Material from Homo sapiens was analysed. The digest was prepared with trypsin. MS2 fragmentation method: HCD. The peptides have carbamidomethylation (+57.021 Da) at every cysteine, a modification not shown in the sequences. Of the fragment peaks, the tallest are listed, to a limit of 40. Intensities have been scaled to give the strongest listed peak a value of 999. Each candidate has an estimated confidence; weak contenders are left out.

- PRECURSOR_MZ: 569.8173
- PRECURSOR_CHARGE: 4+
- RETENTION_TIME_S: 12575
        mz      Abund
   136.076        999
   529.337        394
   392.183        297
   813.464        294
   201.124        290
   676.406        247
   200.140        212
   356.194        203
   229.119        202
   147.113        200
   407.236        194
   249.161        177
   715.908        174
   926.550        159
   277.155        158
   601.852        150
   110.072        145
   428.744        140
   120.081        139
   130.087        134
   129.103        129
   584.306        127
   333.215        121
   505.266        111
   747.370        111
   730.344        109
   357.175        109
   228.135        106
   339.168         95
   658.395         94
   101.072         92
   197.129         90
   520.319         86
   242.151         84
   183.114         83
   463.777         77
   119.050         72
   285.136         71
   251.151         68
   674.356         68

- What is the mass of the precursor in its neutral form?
  Take the m/z, subtract 1.00728, multiply what remains by 4, and you get 2275.240 Da.

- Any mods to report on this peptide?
  No modification to report.

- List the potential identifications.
  NLQLDYVDLYLIHFPVSVK
Estimated confidence: 0.99
Next best: nothing close

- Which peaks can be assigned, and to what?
  y1 = 147.113; y3 = 333.215; y5 = 529.337; y6 = 676.406; y7 = 813.464; y7^2 = 407.236; y8 = 926.550; y8^2 = 463.777; y9^2 = 520.319; y10^2 = 601.852; y11^2 = 658.395; y12^2 = 715.908; b2 = 228.135; b3 = 356.194; b5 = 584.306; b6 = 747.370; y1-H2O = 129.103; y1-NH3 = 130.087; b3-NH3 = 339.168; b6-NH3 = 730.344; a2 = 200.140; internal PV = 197.129; internal LD-CO = 201.124; internal LD = 229.119; internal LQ = 242.151; internal LY-CO = 249.161; internal IH = 251.151; internal LY = 277.155; internal HF = 285.136; internal QLD = 357.175; internal LDY = 392.183; internal DLYL = 505.266; imm(Q) = 101.072; imm(H) = 110.072; imm(F) = 120.081; imm(Y) = 136.076

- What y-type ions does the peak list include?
  y1, y3, y5, y6, y7, y8, y9, y10, y11 and y12.

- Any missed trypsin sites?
  There are none.

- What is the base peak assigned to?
  m/z 136.076 corresponds to imm(Y), i.e. the immonium ion of tyrosine.

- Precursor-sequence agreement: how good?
  Calculated m/z: 569.8136; error: +6.5 ppm.